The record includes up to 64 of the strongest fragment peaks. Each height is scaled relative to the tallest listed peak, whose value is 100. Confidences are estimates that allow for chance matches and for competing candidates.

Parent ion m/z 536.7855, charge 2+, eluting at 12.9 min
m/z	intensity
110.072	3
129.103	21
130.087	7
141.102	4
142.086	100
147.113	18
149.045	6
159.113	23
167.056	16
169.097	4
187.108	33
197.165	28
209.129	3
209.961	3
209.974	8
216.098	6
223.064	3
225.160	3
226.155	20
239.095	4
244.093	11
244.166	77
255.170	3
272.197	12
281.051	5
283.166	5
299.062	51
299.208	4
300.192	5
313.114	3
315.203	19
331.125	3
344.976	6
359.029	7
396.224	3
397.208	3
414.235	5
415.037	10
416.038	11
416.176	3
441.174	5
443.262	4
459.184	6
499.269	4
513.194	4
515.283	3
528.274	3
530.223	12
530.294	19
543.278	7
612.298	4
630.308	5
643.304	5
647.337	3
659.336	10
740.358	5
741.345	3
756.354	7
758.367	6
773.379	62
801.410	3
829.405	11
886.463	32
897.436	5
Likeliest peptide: K(+58.01)LNESQAPK (75%)
Peak labels: y(1)-H2O 129.103; y(1)-NH3 130.087; int(AP-CO) 141.102; y(1) 147.113; a(1) 159.113; int(AP) 169.097; int(SQ) 216.098; y(2)-H2O 226.155; int(NE) 244.093; y(2) 244.166; a(2) 272.197; b(2)-NH3 283.166; b(2) 300.192; int(NES-H2O) 313.114; y(3) 315.203; int(NES) 331.125; b(3)-H2O 396.224; b(3)-NH3 397.208; b(3) 414.235; int(ESQA) 416.176; y(4) 443.262; int(NESQ) 459.184; a(4) 515.283; p-NH3 2+ 528.274; y(5) 530.294; b(4) 543.278; b(5)-H2O 612.298; b(5) 630.308; y(6) 659.336; b(6)-H2O 740.358; b(6)-NH3 741.345; y(7)-NH3 756.354; b(6) 758.367; y(7) 773.379; a(7) 801.410; b(7) 829.405; y(8) 886.463

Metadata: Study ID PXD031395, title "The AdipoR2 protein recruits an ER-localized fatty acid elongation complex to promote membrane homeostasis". Species listed for the study: Caenorhabditis elegans and Homo sapiens. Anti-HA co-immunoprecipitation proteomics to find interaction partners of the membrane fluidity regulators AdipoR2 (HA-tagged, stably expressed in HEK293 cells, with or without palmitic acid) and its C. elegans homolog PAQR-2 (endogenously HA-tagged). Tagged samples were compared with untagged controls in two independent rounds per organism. Recorded for this sample: strain: HEK293; material: cells; extract: anti-HA immunoprecipitate; method: Q Exactive HF, HCD. Proteins were proteolysed with trypsin. Fragmentation was carried out by HCD.